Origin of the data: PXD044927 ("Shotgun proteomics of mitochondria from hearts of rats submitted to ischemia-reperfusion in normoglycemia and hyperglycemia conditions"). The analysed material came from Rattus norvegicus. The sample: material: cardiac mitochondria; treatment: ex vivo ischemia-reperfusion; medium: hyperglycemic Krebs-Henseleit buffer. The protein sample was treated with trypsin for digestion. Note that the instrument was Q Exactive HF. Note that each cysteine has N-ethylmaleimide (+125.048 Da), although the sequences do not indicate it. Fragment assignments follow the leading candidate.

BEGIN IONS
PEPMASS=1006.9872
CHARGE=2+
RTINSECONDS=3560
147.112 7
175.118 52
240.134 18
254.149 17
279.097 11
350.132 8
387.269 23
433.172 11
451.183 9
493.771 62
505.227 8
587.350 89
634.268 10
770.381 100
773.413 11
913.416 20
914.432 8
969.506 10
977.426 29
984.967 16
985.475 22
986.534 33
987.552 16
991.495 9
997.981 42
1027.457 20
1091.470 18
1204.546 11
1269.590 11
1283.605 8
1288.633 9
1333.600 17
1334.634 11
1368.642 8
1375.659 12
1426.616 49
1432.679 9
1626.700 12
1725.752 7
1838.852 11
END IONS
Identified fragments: 175.118 [y1], 387.269 [y3], 587.350 [y5], 773.413 [y7], 986.534 [y9], 493.771 [y9(2+)], 770.381 [y14(2+)], 1426.616 [b14], 1626.700 [b16], 1725.752 [b17], 1838.852 [b18], 969.506 [y9-17], 1288.633 [y12-17], 1375.659 [y13-17], 240.134 [b3-18], 997.981 [parent-18(2+)]
Peptide call: GTVTDFSGFDGRADAEVLR [90%]
Chemical formula: C86H133N25O31 | Error: -0.0 ppm | Bonds covered: 7 of 18 | Organism: Rattus norvegicus | Precursor neutral mass: 2011.960 Da | Order not shown by the fragments: G1-D5, F6-D10, G11-R12, A13-D14, A15-E16
Further peaks fit a co-eluting peptide: YDATMVEINPM(+15.99)VEDADGK, charge 2, m/z 1007.44; its peaks: 147.112 [y1], 279.097 [b2], 350.132 [b3], 451.183 [b4], 505.227 [y5], 634.268 [y6], 977.426 [y9], 1091.470 [y10], 1204.546 [y11]